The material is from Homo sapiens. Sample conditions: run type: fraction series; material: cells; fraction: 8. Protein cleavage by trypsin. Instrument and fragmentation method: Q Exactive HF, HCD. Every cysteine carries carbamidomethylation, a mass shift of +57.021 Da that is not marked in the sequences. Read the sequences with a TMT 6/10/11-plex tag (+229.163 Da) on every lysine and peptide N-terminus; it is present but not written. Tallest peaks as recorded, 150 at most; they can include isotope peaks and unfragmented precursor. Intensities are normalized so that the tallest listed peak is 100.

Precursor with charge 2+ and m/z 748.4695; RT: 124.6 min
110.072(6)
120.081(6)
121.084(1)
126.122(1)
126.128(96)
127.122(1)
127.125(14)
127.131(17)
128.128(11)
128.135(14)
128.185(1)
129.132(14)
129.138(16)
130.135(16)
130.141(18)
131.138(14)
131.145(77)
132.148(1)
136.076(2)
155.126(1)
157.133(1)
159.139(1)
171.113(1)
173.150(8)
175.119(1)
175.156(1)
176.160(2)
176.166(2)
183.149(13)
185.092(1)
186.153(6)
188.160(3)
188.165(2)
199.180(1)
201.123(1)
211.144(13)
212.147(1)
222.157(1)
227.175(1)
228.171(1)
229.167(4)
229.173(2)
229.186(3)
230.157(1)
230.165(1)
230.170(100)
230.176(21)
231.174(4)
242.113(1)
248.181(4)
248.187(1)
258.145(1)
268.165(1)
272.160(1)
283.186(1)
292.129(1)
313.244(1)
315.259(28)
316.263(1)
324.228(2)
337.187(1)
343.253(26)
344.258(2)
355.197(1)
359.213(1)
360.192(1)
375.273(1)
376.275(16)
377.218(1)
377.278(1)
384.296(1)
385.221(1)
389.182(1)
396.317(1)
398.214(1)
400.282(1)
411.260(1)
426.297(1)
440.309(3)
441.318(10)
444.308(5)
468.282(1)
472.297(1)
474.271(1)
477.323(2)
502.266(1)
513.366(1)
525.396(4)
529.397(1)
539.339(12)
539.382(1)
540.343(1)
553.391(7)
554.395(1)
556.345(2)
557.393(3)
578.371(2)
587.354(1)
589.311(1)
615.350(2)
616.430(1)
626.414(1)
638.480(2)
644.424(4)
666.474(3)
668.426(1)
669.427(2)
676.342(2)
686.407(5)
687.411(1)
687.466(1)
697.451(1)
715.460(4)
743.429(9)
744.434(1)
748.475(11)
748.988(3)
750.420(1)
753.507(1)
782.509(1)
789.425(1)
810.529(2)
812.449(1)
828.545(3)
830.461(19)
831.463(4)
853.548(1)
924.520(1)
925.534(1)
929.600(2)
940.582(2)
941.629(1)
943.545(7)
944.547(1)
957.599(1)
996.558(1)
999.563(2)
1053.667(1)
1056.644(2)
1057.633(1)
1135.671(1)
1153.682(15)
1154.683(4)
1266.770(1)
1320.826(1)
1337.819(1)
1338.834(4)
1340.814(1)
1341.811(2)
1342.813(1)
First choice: LPLISGFYK
Confidence in the match: very strong, 99%
Elemental formula: C68[13C]8H120N12[15N]2O16
Monoisotopic mass: 1494.9216 Da
Error: +1.9 ppm
Explained intensity: 75%
Backbone bonds with an ion: 8 of 8
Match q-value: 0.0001
Source protein: DNA-dependent protein kinase catalytic subunit (PRKDC, P78527)
Protein positions: 660-668
Organism: Homo sapiens
Annotation:
376.275: y1+ +K
539.339: y2+ +Y
686.407: y3+ +F
743.429: y4+ +G
830.461: y5+ +S
943.545: y6+ +I
1153.682: y8+ +PL
343.253: b1+ +L
440.309: b2+ +P
553.391: b3+ +L
666.474: b4+ +I
753.507: b5+ +S
810.529: b6+ +G
957.599: b7+ +F
812.449: y5-H2O+
925.534: y6-H2O+
1135.671: y8-H2O+
315.259: a1+
525.396: a3+
638.480: a4+
929.600: a7+
258.145: internal ISG
292.129: internal SGF
324.228: internal PLI
411.260: internal PLIS
468.282: internal PLISG
615.350: internal PLISGF
120.081: imm(F)
136.076: imm(Y)
230.170: tag ion
126.122: reporter
126.128: reporter
127.122: reporter
127.125: reporter
127.131: reporter
128.128: reporter
128.135: reporter
129.132: reporter
129.138: reporter
130.135: reporter
130.141: reporter
131.138: reporter
131.145: reporter
121.084: imm(F) M+1
132.148: reporter M+1
231.174: tag ion M+1
316.263: a1+ M+1
344.258: b1+ M+1
377.278: y1+ M+1
540.343: y2+ M+1
554.395: b3+ M+1
687.411: y3+ M+1
744.434: y4+ M+1
831.463: y5+ M+1
944.547: y6+ M+1
1154.683: y8+ M+1